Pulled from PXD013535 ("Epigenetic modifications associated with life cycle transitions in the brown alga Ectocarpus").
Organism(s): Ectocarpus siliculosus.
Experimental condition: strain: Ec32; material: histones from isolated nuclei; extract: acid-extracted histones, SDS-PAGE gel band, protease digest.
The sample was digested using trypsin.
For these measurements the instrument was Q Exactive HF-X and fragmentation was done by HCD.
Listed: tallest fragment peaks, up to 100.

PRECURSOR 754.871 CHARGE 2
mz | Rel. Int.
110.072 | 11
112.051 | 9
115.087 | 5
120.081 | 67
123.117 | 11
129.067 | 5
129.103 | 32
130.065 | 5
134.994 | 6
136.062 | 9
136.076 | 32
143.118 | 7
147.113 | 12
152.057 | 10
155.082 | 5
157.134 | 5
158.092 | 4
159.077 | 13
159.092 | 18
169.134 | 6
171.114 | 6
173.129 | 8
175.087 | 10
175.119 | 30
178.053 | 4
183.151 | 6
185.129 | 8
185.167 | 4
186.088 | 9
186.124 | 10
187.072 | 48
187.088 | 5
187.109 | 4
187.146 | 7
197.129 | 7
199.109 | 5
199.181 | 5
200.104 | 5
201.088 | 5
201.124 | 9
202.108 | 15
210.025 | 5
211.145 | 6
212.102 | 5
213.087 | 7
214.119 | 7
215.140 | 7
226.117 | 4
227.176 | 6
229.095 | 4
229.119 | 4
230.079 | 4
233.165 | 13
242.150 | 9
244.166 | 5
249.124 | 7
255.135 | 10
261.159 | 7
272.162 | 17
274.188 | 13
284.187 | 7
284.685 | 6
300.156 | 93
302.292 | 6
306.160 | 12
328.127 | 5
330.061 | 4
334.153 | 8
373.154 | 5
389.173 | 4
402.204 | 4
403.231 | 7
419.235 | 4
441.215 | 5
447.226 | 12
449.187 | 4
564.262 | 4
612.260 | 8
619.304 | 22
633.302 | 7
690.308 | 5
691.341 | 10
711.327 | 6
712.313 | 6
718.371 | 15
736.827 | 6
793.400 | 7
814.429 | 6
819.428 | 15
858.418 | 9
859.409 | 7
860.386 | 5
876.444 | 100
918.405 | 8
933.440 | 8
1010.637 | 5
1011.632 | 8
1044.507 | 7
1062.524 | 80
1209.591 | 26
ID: DALFWGTVSEEVR (confidence 0.99)
Mods: none
Calculated mass: 1507.7307 Da
Intensity explained: 57%
Bonds covered: 10 of 12
Precursor neutral mass: 1507.727 Da
Peptide ends: one end was not made by the enzyme
Residues the ladder does not order: D1-A2, S9-E10
Interpreted peaks:
F immonium: 120.08
int AL-CO: 157.13
y_1-NH3: 158.09
a_2: 159.08
W immonium: 159.09
int TV-CO: 173.13
y_1: 175.12
int AL: 185.13
b_2: 187.07
int VS: 187.11
int TV: 201.12
int EV: 229.12
int LF-CO: 233.17
int LF: 261.16
a_3: 272.16
y_2: 274.19
b_3: 300.16
int FW-CO: 306.16
int FW: 334.15
y_3: 403.23
b_4: 447.23
y_5: 619.30
b_5: 633.30
y_6: 718.37
y_7: 819.43
y_8-NH3: 859.41
y_8: 876.44
y_9-H2O: 1044.51
y_9: 1062.52
y_10: 1209.59